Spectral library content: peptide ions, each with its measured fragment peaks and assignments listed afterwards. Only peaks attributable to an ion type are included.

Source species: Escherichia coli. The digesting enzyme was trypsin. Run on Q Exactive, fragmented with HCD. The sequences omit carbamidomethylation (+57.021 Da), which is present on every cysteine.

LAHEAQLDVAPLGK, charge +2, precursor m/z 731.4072
101.071 10 Q immonium
110.071 100 H immonium
129.102 76 y1-H2O
130.086 25 y1-NH3
141.102 24 internal AP-CO
147.113 30 y1
169.097 26 internal AP
183.149 16 internal PL-CO
186.123 39 y2-H2O
204.134 60 y2
209.102 12 internal AH
211.143 11 internal PL
267.108 20 internal HE
268.165 11 internal VAP
317.217 20 y3
322.186 39 b3
396.259 10 y4-H2O
399.220 10 internal LDVA
414.271 83 y4
451.227 17 b4
485.308 16 y5
522.262 12 b5
639.349 14 y12(2+)
650.325 17 b6
878.439 15 b8
1011.580 16 y10
Est. probability: 99%

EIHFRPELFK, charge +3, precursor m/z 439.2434
110.071 100 H immonium
120.081 81 F immonium
129.102 44 y1-H2O
130.086 38 y1-NH3
147.113 31 y1
215.139 42 a2
251.150 9 internal IH
294.181 8 y2
358.534 17 y8(3+)
362.181 12 b3-H2O
433.239 8 parent-H2O(3+)
446.226 19 b7-H2O(2+)
468.768 12 y7(2+)
530.270 10 internal FRPE
537.298 13 y8(2+)
780.413 9 b6
891.446 9 b7-H2O
Est. probability: 99%